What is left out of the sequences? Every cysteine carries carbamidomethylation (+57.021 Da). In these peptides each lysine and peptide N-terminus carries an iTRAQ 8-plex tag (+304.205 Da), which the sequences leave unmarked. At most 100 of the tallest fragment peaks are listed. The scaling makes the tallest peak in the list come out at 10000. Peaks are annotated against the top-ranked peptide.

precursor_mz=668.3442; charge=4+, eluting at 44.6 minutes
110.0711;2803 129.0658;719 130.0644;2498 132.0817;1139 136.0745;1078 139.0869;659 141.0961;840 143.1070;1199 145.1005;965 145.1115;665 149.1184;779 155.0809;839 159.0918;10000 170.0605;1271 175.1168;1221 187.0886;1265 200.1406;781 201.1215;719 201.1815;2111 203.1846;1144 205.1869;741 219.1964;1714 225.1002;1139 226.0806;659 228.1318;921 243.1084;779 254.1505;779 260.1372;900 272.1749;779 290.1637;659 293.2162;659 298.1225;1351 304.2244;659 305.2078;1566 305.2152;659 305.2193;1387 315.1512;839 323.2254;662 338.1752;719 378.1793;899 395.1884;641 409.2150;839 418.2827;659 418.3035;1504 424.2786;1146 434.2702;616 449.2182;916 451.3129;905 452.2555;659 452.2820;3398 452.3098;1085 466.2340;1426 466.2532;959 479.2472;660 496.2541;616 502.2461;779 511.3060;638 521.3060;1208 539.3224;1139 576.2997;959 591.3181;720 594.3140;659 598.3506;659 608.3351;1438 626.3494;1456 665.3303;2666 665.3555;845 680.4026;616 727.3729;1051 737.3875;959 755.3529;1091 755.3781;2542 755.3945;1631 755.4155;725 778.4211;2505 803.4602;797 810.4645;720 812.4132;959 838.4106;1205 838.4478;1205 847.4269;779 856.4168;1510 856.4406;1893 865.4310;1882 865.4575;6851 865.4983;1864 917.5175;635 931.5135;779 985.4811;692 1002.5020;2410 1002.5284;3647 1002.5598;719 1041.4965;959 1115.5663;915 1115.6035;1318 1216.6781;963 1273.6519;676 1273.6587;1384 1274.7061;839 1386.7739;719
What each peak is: y1 at 175.1168, y4 at 466.2340, y6 at 665.3303, y7 at 778.4211, y8 at 865.4575, y9 at 1002.5020, y10 at 1115.6035, y12 at 1273.6587, y13 at 1386.7739, b1 at 452.2820, b2 at 539.3224, b3 at 626.3494, b4 at 755.3945, b5 at 856.4406, y3-17 at 378.1793, y4-17 at 449.2182, y8-18 at 847.4269, y9-17 at 985.4811, b2-18 at 521.3060, b3-18 at 608.3351, b4-18 at 737.3875, b5-18 at 838.4106, a1 at 424.2786, a3 at 598.3506, AG internal at 129.0658, HS internal at 225.1002, QN internal at 243.1084, immonium H at 110.0711, immonium Y at 136.0745, immonium W at 159.0918, intact tag at 305.2152
Rank 1: FSSETWQNLGTLHSLAQAGYR
Probability correct: 0.99
Mods: only the fixed ones
Chemical formula: C112[13C]7H180N33[15N]O36
Theoretical neutral mass: 2669.3505 Da
Explained intensity: 45%
Source protein: Putative protein-lysine deacylase ABHD14B (ABHD14B, A0ABI8A1N4)
Protein's organism: Felis catus

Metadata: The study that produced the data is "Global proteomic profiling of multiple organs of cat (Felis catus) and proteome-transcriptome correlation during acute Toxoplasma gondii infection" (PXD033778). The sample was taken from Felis catus. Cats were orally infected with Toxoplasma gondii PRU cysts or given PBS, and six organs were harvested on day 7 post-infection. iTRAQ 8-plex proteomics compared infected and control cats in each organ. The sample: time: 7 days post-infection. Proteins were cut into peptides with trypsin. Measured on TripleTOF 5600.